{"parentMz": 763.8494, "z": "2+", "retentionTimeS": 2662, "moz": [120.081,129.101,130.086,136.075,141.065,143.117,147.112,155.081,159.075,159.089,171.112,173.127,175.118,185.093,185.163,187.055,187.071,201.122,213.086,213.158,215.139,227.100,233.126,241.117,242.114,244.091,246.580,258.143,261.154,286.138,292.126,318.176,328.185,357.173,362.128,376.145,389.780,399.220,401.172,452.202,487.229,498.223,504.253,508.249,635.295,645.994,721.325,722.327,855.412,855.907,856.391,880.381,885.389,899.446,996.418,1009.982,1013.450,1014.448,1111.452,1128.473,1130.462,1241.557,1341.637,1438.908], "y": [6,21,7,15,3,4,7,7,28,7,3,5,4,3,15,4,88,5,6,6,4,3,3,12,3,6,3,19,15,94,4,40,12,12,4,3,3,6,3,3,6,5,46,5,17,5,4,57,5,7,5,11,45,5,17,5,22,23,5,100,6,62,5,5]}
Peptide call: DAVLDQYSMWGNK (0.99)
Chemical formula: C67H99N17O22S
Calculated mass: 1525.6871 Da
Error: -1.9 ppm
Explained intensity: 84%
Protein's organism: Homo sapiens
Peak annotations: 147.112 is y1, 261.154 is y2, 318.176 is y3, 504.253 is y4, 635.295 is y5, 722.327 is y6, 885.389 is y7, 1013.450 is y8, 1128.473 is y9, 1241.557 is y10, 187.071 is b2, 286.138 is b3, 399.220 is b4, 129.101 is y1-H2O, 130.086 is y1-NH3, 487.229 is y4-NH3, 996.418 is y8-NH3, 498.223 is y8-H2O^2, 1111.452 is y9-NH3, 159.075 is a2, 258.143 is a3, 143.117 is internal AV-CO, 171.112 is internal AV, 185.163 is internal VL-CO, 213.158 is internal VL, 244.091 is internal DQ, 292.126 is internal QY, 328.185 is internal VLD, 357.173 is internal LDQ, 136.075 is imm Y, 159.089 is imm W, 1014.448 is y8 13C

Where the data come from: Sample: Homo sapiens. Protein cleavage by trypsin. Fragmentation was carried out by HCD.